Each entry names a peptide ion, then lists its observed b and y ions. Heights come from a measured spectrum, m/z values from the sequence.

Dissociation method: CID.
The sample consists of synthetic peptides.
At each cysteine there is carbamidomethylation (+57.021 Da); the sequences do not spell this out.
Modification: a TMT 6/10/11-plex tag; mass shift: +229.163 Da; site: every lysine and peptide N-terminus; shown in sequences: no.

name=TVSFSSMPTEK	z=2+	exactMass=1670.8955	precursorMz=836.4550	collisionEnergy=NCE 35
           MZ    Relative %    assignment
       331.22            15           b1+
       376.28            26           y1+
       430.29            18           b2+
       505.32             8           y2+
       517.32            20           b3+
       606.37             5           y3+
       664.39            16           b4+
       703.42           100           y4+
       751.42            22           b5+
       838.45             8           b6+
       921.49            21           y6+
       969.49            42           b7+
      1008.52            33           y7+
      1155.59            17           y8+
      1167.59             4           b9+
      1242.62            35           y9+
      1296.63            16          b10+
      1341.69            16          y10+

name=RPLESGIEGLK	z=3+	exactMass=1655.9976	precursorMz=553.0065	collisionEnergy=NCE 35
           MZ    Relative %    assignment
       188.64             1          y1++
       193.64             2          b1++
       242.17             1          b2++
       245.18             3          y2++
       298.71             4          b3++
       363.23            32          b4++
       376.28            79           y1+
       386.27             9           b1+
       394.76             1          y5++
       406.75             8          b5++
       435.26            74          b6++
       483.32             4           b2+
       489.36            27           y2+
       491.80            45          b7++
       531.31             3          y8++
       546.38           100           y3+
       556.32            10          b8++
       584.83            60          b9++
       596.41             2           b3+
       636.37             3         y10++
       641.37            28         b10++
       675.42            75           y4+
       725.45             6           b4+
       788.51             6           y5+
       812.48             1           b5+
       845.53             8           y6+
       869.50            25           b6+
       932.56            12           y7+
       982.59            11           b7+
      1061.60             1           y8+
      1111.63             4           b8+
      1168.65             5           b9+
      1271.74             2          y10+
      1281.74             2          b10+

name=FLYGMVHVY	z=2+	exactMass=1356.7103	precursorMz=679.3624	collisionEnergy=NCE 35
           MZ    Relative %    assignment
       418.21             4           y3+
       517.28             2           y4+
       539.29           100          b7++
       588.83            56          b8++
       653.39             1           b3+
       710.41             1           b4+
       841.45             8           b5+
       940.52            33           b6+
      1077.58             3           b7+

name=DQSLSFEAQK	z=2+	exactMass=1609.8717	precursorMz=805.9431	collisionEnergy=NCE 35
           MZ    Relative %    assignment
       345.20            56           b1+
       376.28            43           y1+
       469.76             1          y6++
       473.26            36           b2+
       504.33            28           y2+
       560.29            50           b3+
       575.37            98           y3+
       633.85             1          y9++
       673.37            50           b4+
       704.41            40           y4+
       760.40            47           b5+
       851.48            42           y5+
       907.47            25           b6+
       938.51           100           y6+
      1036.51            88           b7+
      1051.60            39           y7+
      1107.55            34           b8+
      1138.63            38           y8+
      1235.61            37           b9+
      1266.69            48           y9+

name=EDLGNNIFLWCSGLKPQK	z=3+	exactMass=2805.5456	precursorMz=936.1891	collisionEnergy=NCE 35
           MZ    Relative %    assignment
       301.20             2          y3++
       359.21             6           b1+
       376.28            22           y1+
       474.24            29           b2+
       479.83             5          y4++
       504.33             3           y2+
       536.37             3          y5++
       564.88             8          y6++
       587.32             9           b3+
       601.39            70           y3+
       608.39             9          y7++
       644.35             4           b4+
       688.41            13          y8++
       758.39             8           b5+
       781.45            23          y9++
       837.99            14         y10++
       872.43            28           b6+
       911.53            23         y11++
       958.64            15           y4+
       968.07            10         y12++
       985.52            18           b7+
      1025.09             6         y13++
      1071.73             4           y5+
      1082.11             4         y14++
      1103.59           100         b15++
      1110.62            14         y15++
      1128.75            11           y6+
      1132.58            14           b8+
      1152.12             2         b16++
      1167.16            41         y16++
      1215.78            23           y7+
      1224.68            13         y17++
      1245.67            21           b9+
      1375.81            13           y8+
      1431.75             7          b10+
      1561.89            10           y9+
      1591.78             2          b11+
      1674.98             2          y10+
      1822.04             3          y11+
      1848.92             4          b14+

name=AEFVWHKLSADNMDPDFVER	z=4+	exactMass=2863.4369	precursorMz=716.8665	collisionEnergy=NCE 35
           MZ    Relative %    assignment
       304.16             2           y2+
       381.69            14          y6++
       403.23             4           y3+
       430.25             8           b2+
       439.21             2          y7++
       452.93            35         b7+++
       490.63            27         b8+++
       500.27            10          b6++
       504.73             2          y8++
       519.64            20         b9+++
       543.32            12        b10+++
       550.30            27           y4+
       561.75             4          y9++
       577.32            10           b3+
       581.66            67        b11+++
       619.67            86        b12+++
       622.65            22        y14+++
       654.78            12         y11++
       663.35            63        b13+++
       665.33            14           y5+
       668.33            12        y15+++
       676.39            29           b4+
       678.90            16          b7++
       698.30            12         y12++
       701.70            78        b14+++
       730.36             4        y16+++
       734.05             2        b15+++
       735.44            14          b8++
       754.84             2         y13++
       762.38           100           y6+
       763.38            45        y17+++
       772.39            18        b16+++
       778.95             6          b9++
       812.41            10        y18+++
       814.47             6         b10++
       821.41             8        b17+++
       854.43             2        b18+++
       855.42             2        y19+++
       862.47            16           b5+
       871.99             8         b11++
       877.41            27           y7+
       897.45            10        b19+++
       929.01             8         b12++
       933.47            16         y14++
       994.53             6         b13++
       999.52             2           b6+
      1002.00            10         y15++
      1008.45             6           y8+
      1052.04            31         b14++
      1122.49             8           y9+
      1237.52             4          y10+
      1308.55             2          y11+
      1395.58             2          y12+
      1508.67             2          y13+

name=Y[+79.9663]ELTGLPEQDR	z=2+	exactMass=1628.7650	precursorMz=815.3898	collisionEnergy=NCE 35
           MZ    Relative %    assignment
       290.15             2           y2+
       418.20            19           y3+
       458.23             9          y8++
       473.20            10           b1+
       547.25             2           y4+
       602.24            19           b2+
       644.30           100           y5+
       715.33            17           b3+
       757.38            38           y6+
       873.40            17           b5+
       915.45            16           y8+
       986.48            86           b6+
      1028.54            15           y9+
      1083.53             1           b7+
      1157.58             8          y10+
      1212.58            15           b8+
      1340.63             3           b9+
      1455.66            20          b10+

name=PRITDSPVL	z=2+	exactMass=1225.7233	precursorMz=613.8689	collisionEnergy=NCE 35
           MZ    Relative %    assignment
       231.17             1           y2+
       328.22             4           y3+
       349.23             1          b4++
       406.75            55          b5++
       415.26             6           y4+
       450.76             8          y8++
       483.32            14           b2+
       498.79            33          b7++
       548.32           100          b8++
       596.41             5           b3+
       697.46             2           b4+
       812.48            15           b5+
       899.51             9           b6+
       900.51             4           y8+
      1095.64             3           b8+

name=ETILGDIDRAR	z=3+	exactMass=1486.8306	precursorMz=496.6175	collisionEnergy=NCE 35
           MZ    Relative %    assignment
       175.12             5           y1+
       201.63            37          y3++
       246.16             6           y2+
       259.15             2          y4++
       315.69           100          y5++
       359.21             4           b1+
       373.20             5          y6++
       401.71             3          y7++
       402.26             5           y3+
       458.25             5          y8++
       460.26            10           b2+
       514.80             1          y9++
       517.28             2           y4+
       565.32             6         y10++
       573.34            27           b3+
       621.85            10          b9++
       630.37             4           y5+
       657.37            14         b10++
       686.43             8           b4+
       743.45             5           b5+
       802.42             2           y7+
       858.48            41           b6+
      1086.59            11           b8+

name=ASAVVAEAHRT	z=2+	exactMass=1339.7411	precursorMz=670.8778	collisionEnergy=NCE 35
           MZ    Relative %    assignment
       276.17             2           y2+
       301.21            13           b1+
       388.24            18           b2+
       413.23             5           y3+
       459.28            29           b3+
       477.26             3          y9++
       484.26            64           y4+
       520.78             1         y10++
       533.30            19          b9++
       558.34            47           b4+
       611.35           100         b10++
       613.31            14           y5+
       657.41            31           b5+
       684.34            22           y6+
       728.45            24           b6+
       783.41            40           y7+
       857.49            77           b7+
       882.48            24           y8+
       928.53            34           b8+
       953.52            20           y9+
      1040.55            32          y10+
      1065.59             7           b9+

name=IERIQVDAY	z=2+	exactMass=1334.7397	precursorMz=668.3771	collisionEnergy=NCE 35
           MZ    Relative %    assignment
       343.25             1           b1+
       435.27             4          b5++
       472.30             2           b2+
       484.81             2          b6++
       542.32           100          b7++
       577.84            13          b8++
       628.40             1           b3+
       741.48             1           b4+
       864.46             2           y7+
       869.54             1           b5+
       993.50             2           y8+

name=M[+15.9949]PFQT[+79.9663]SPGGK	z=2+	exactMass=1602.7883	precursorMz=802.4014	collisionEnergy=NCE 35
           MZ    Relative %    assignment
       376.28             7           y1+
       377.21            26           b1+
       433.30             3           y2+
       474.26             2           b2+
       490.32             7           y3+
       565.78             4          y8++
       587.37            44           y4+
       621.33             4           b3+
       674.40           100           y5+
       749.39             9           b4+
       855.42            10           y6+
       983.48             1           y7+
      1017.43             2           b6+
      1114.48             3           b7+
      1130.54            11           y8+
      1171.51             1           b8+
      1227.60            38           y9+
      1228.53            13           b9+